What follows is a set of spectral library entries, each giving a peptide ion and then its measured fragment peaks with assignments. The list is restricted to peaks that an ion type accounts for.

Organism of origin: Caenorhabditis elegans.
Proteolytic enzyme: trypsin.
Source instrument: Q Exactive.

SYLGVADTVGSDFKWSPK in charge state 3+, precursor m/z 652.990
136.076 [21](imm Y) 157.097 [10](y3-H2O++) 173.128 [12](int(TV-CO)) 187.071 [11](int(AD)) 201.124 [10](int(TV)) 223.108 [100](a2+) 228.134 [10](int(GVA)) 244.165 [20](y2+)
251.103 [43](b2+) 288.118 [10](int(ADT)) 331.196 [11](y3+) 403.198 [4](b4-H2O+) 517.273 [4](y4+) 575.796 [4](y10++) 626.323 [10](y11++) 683.835 [8](y12++)
719.357 [27](y13++) 774.440 [21](y6-H2O+) 797.397 [28](y15++) 853.939 [9](y16++) 854.444 [16](y16++ 13C) 994.499 [8](y8+) 1051.521 [47](y9+) 1150.593 [11](y10+)
1151.587 [12](y10+ 13C) 1251.638 [10](y11+) 1366.669 [4](y12+) 1437.703 [7](y13+)
Confidence in the match: 90%

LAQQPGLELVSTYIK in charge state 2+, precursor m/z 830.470
129.102 [17](y1-H2O+) 185.128 [18](b2+) 257.124 [22](int(QQ)) 313.187 [27](b3+) 397.207 [7](int(PGLE)) 441.242 [16](b4+) 524.307 [3](y4+) 578.293 [10](b6-NH3+)
609.360 [4](int(PGLELV)) 610.348 [16](y11++) 665.371 [9](y12-H2O++) 710.403 [11](y6+) 729.404 [4](y13-H2O++) 729.907 [8](y13-NH3++) 823.499 [3](y7+) 952.540 [10](y8+)
1219.694 [100](y11+) 1347.769 [3](y12+)
Confidence in the match: 99%